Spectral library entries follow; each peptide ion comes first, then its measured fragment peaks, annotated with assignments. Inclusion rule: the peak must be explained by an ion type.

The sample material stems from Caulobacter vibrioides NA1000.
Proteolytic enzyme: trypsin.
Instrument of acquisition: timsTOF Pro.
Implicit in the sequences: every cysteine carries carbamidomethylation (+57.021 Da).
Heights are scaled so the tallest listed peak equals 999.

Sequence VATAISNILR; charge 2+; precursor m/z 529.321
[254.147,77] = b(3)-H2O
[272.159,76] = b(3)
[325.186,188] = b(4)-H2O
[435.270,232] = y(8)-H2O++
[444.274,72] = y(8)++
[470.785,220] = y(9)-H2O++
[515.336,119] = y(4)
[520.316,213] = prec-H2O++
[520.817,297] = prec-NH3++
[602.362,999] = y(5)
[715.456,488] = y(6)
[786.483,159] = y(7)
[887.529,488] = y(8)
Estimated confidence: near certain, 99%

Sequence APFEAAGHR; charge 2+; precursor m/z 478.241
[316.164,38] = b(3)
[369.200,159] = y(3)
[374.171,161] = internal PFE
[394.192,39] = y(7)++
[423.211,81] = y(4)-NH3
[440.237,419] = y(4)
[445.209,83] = b(4)
[469.730,36] = prec-NH3++
[511.272,773] = y(5)
[640.316,999] = y(6)
[769.366,92] = y(7)-H2O
[787.382,741] = y(7)
[884.435,879] = y(8)
Estimated confidence: near certain, 99%

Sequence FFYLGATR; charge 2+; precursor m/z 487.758
[258.153,22] = y(2)-H2O
[267.150,130] = a(2)
[295.143,75] = b(2)
[347.202,11] = y(3)
[404.225,366] = y(4)
[424.220,17] = internal FYL
[517.308,522] = y(5)
[680.373,999] = y(6)
[827.442,124] = y(7)
Estimated confidence: near certain, 99%

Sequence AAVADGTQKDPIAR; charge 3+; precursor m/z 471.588
[439.268,32] = y(4)-NH3
[456.294,979] = y(4)
[484.270,66] = y(9)-H2O++
[550.789,113] = y(10)++
[571.322,266] = y(5)
[577.784,46] = y(11)-NH3++
[671.354,57] = y(13)++
[699.412,217] = y(6)
[809.452,75] = y(7)-H2O
[827.472,136] = y(7)
[985.539,287] = y(9)
[1083.544,186] = y(10)-NH3
[1100.561,94] = y(10)
[1153.596,184] = y(11)-H2O
[1171.605,999] = y(11)
[1270.676,817] = y(12)
Estimated confidence: near certain, 99%